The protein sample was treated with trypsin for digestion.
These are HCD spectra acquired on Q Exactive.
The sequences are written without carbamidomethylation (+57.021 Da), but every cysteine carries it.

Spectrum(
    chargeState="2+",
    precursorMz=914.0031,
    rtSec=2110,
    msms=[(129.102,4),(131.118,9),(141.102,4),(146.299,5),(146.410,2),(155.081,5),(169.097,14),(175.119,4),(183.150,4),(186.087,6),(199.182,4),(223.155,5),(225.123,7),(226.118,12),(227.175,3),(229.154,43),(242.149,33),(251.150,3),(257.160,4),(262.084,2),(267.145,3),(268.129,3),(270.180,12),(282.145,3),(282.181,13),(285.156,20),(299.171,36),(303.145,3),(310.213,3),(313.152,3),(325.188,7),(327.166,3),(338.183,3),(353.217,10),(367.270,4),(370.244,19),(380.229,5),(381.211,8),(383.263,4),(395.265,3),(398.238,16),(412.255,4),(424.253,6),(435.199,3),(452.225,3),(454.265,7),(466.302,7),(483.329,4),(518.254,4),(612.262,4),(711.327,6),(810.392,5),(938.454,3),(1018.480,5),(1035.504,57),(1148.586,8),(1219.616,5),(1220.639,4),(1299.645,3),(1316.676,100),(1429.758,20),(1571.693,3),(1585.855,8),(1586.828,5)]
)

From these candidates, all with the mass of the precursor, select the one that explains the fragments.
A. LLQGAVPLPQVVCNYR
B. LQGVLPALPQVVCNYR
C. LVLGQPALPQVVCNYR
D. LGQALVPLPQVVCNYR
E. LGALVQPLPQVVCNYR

Which one? B, LQGVLPALPQVVCNYR. b and y ion matches: 12 for A, 17 for B, 13 for C, 11 for D and 12 for E.

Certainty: secure, 99%
Fragment matches: PA-CO internal = 141.102 | PA internal = 169.097 | y1 = 175.119 | QG internal = 186.087 | b2-NH3 = 225.123 | PQ internal = 226.118 | b2 = 242.149 | GVL internal = 270.180 | b3-NH3 = 282.145 | LPA internal = 282.181 | QGV internal = 285.156 | b3 = 299.171 | VLP internal = 310.213 | PQV internal = 325.188 | y2 = 338.183 | a4 = 370.244 | b4-H2O = 380.229 | b4-NH3 = 381.211 | LPAL internal = 395.265 | b4 = 398.238 | PQVV internal = 424.253 | y3-NH3 = 435.199 | y3 = 452.225 | y8++ = 518.254 | y4 = 612.262 | y5 = 711.327 | y6 = 810.392 | y7 = 938.454 | y8-NH3 = 1018.480 | y8 = 1035.504 | y9 = 1148.586 | y10 = 1219.616 | y11-NH3 = 1299.645 | y11 = 1316.676 | y12 = 1429.758 | y14 = 1585.855